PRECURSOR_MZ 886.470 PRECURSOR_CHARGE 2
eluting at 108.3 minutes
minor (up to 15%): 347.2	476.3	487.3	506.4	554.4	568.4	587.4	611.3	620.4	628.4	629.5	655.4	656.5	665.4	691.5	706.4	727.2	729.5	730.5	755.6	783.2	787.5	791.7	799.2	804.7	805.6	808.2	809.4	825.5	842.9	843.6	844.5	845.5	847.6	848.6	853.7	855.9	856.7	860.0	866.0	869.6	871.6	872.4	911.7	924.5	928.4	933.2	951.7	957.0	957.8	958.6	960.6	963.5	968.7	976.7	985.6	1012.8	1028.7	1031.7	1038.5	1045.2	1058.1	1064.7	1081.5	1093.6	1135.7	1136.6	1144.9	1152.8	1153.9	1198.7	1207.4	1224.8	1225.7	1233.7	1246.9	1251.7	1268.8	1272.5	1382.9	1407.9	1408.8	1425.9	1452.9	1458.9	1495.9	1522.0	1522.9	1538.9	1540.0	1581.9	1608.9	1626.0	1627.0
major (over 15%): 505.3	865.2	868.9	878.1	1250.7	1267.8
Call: [+43.0058]-NGVEQGLARIADGTLSK
Chance of being right: 0.85
Next best: another sequence or form (0.15)
Modifications: carbamylation on the N-terminus
Chemical formula: C73H126N24O27
Monoisotopic mass: 1770.9224 Da
Intensity explained: 38%
Backbone bonds with an ion: 11 of 16
From protein: Isochorismate synthase DhbC (dhbC, P45744)
Organism: Bacillus subtilis
Neutral mass: 1770.925 Da
Matched peaks:
y3: 347.2
y5: 505.3
y6: 620.4
y7: 691.5
y9: 960.6
y10: 1031.7
y11: 1144.9
y16++: 808.2
b6: 628.4
b9: 968.7
b11: 1152.8
b12: 1267.8
b14: 1425.9
b15: 1538.9
b16: 1626.0
b6-NH3: 611.3
b9-NH3: 951.7
b10-NH3: 1064.7
b11-NH3: 1135.7
b12-NH3: 1250.7
b14-NH3: 1408.8
b15-NH3: 1522.0
b16-NH3: 1608.9
y5 M+1: 506.4
b6 M+1: 629.5
b11-NH3 M+1: 1136.6
b11 M+1: 1153.9
b12-NH3 M+1: 1251.7
b12 M+1: 1268.8
b15-NH3 M+1: 1522.9

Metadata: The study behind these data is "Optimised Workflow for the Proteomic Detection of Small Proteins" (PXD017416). The material is from Bacillus subtilis subsp. subtilis str. 168. Sample details: strain: 168 trp+; material: cells; extract: Lys-C digest; method: LTQ Orbitrap Elite, CID. Which fragmentation method? CID. Fragment masses are of low resolution, good to about 0.5 m/z.